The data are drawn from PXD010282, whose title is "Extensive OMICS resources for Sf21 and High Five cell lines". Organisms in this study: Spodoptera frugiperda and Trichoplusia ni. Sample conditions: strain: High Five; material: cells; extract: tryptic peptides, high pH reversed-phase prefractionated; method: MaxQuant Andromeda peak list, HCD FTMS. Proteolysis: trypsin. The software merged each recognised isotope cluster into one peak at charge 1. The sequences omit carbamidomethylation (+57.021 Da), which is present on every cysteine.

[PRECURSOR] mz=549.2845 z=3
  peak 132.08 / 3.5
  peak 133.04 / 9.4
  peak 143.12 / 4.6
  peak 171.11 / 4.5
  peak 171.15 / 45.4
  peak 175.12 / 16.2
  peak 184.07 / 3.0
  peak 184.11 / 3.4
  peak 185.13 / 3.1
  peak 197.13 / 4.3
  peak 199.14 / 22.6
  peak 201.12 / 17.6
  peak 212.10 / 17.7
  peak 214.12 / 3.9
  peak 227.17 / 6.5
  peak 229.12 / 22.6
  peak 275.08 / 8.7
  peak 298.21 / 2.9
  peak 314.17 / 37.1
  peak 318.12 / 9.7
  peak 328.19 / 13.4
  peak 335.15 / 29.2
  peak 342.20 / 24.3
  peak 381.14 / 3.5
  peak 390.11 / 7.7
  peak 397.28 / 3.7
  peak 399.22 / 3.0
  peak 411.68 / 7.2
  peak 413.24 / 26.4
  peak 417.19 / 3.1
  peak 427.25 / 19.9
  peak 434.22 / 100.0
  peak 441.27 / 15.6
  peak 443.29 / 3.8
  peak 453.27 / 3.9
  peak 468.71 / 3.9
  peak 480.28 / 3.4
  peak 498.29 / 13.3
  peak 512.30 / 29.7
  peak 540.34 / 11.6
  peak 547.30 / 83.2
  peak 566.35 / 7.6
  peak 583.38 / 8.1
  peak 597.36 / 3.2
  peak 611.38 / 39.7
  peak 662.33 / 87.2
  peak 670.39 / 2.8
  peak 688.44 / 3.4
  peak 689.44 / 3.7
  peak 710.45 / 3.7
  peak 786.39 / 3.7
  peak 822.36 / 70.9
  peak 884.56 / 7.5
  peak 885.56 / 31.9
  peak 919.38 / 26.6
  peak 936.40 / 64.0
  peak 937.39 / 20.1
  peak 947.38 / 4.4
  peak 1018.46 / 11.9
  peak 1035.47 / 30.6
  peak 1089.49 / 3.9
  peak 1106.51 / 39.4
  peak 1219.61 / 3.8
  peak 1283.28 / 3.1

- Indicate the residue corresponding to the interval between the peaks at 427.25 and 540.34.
  The residue matching the gap of 113.09 is leucine or isoleucine (L/I), residue mass 113.08.

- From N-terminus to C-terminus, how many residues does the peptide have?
  14 amino acid residues.

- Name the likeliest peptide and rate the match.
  {"VVDLLAVNCDIVCR": 0.99}

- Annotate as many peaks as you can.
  {"y3": 434.22, "y5": 662.33, "y4": 547.30, "y6": 822.36, "y7": 936.40, "a2": 171.15, "b6": 611.38, "y9": 1106.51, "b3": 314.17, "y8": 1035.47, "y2": 335.15, "y7-NH3": 919.38, "int(DLLA)": 413.24, "int(DLL)": 342.20, "int(DL)": 229.12, "b2": 199.14, "b4": 427.25, "int(DL-CO)": 201.12, "y1": 175.12, "int(VDLL)": 441.27, "int(VDL)": 328.19, "y8-NH3": 1018.46, "b5": 540.34, "y2-NH3": 318.12, "immonium C(cam)": 133.04, "int(NC)": 275.08, "a6": 583.38, "int(NCD)": 390.11, "y6(2+)": 411.68, "int(AV-CO)": 143.12, "int(AV)": 171.11, "int(VN)": 214.12, "y7(2+)": 468.71, "y9-NH3": 1089.49, "b7": 710.45, "int(LLAV)": 397.28, "int(LA)": 185.13, "y3-NH3": 417.19, "int(LLA)": 298.21}

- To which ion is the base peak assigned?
  You are looking at y3 at m/z 434.22, which corresponds to the last 3 residues (VCR), charge 1+.

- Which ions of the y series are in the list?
  y1, y2, y3, y4, y5, y6, y7, y8 and y9.